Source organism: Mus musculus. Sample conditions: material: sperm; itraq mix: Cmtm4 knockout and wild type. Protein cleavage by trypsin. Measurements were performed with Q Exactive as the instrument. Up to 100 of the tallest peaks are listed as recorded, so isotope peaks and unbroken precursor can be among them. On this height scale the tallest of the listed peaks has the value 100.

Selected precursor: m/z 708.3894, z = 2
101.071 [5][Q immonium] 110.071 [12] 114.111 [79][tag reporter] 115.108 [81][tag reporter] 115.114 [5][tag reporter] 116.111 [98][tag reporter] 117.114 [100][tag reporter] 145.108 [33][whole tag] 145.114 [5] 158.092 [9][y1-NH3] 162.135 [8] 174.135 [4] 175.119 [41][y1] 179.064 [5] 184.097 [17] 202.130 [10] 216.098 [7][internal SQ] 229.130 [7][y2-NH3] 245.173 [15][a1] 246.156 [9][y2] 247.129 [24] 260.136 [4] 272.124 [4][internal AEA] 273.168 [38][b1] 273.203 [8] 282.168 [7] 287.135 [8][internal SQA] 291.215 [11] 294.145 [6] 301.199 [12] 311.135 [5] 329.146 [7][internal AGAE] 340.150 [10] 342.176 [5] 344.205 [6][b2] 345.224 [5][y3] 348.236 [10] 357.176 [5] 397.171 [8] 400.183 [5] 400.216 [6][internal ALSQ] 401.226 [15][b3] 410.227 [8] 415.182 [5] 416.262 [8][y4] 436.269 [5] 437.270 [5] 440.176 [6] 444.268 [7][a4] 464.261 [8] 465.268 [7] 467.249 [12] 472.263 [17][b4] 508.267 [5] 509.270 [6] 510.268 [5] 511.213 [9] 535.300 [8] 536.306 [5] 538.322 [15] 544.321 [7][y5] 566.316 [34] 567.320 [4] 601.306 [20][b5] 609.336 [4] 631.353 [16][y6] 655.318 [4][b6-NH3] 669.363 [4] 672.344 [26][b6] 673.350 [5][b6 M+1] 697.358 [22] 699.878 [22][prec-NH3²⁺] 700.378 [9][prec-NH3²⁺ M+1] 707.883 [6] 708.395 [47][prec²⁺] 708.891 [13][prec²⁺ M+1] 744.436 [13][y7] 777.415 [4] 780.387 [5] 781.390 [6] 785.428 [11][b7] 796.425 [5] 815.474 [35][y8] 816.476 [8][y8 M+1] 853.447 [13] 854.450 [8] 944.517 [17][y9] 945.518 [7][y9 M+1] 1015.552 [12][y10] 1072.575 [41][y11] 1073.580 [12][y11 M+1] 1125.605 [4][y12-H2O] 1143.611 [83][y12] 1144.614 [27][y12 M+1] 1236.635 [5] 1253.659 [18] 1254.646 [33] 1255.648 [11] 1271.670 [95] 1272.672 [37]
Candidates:
- [iTRAQ4plex]-QAGAEALSQAVAR, firm
Chemical formula: C56[13C]3H102N19[15N]O20
Share of listed intensity explained: 63%
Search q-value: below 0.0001
Source protein: Stalled ribosome sensor GCN1 (Gcn1, E9PVA8)